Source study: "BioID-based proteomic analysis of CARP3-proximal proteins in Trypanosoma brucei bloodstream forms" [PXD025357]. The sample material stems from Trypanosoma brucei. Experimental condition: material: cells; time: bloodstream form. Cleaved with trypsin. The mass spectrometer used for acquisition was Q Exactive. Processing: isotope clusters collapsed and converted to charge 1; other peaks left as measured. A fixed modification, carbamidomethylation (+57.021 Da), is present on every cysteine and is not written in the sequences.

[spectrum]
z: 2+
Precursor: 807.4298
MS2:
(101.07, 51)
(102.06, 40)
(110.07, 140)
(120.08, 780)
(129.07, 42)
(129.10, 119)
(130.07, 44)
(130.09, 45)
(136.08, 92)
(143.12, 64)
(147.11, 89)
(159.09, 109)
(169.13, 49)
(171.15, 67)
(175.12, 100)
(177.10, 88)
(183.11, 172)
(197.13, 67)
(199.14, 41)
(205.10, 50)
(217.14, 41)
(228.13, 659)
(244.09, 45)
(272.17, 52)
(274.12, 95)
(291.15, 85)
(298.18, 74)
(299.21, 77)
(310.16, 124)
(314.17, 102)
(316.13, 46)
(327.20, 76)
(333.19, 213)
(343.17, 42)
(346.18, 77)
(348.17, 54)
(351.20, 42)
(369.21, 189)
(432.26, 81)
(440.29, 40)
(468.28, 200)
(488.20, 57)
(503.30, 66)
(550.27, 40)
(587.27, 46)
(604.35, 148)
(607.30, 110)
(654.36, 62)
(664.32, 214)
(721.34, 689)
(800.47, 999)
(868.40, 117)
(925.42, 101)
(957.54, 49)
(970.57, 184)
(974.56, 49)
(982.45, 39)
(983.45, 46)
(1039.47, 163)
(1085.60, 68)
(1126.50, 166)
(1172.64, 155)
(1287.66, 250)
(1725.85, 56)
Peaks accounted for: 101.07 is a2 | 129.07 is b2 | 129.10 is y1-H2O | 130.09 is y1-NH3 | 147.11 is y1 | 159.09 is W immonium | 228.13 is b3 | 298.18 is int(PVT) | 299.21 is a4 | 327.20 is b4 | 333.19 is y2 | 369.21 is int(PVTA) | 432.26 is y3 | 468.28 is int(PVTAV) | 503.30 is y4 | 604.35 is y5 | 654.36 is int(PVTAVW) | 800.47 is y7 | 970.57 is y9 | 1085.60 is y10 | 1172.64 is y11 | 1287.66 is y12
Possible sequences:
- GAVVDSDGIPVTAVWK (99%)
Monoisotopic mass: 1612.8461 Da; Error: -0.6 ppm; Share of listed intensity explained: 46%; Bonds covered: 12 of 15; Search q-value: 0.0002; Source protein: Trypanothione synthetase, putative (30M24.395, Q586P2); Measured neutral mass: 1612.845 Da; Order taken from the database: G1-A2, G8-I9, P10-V11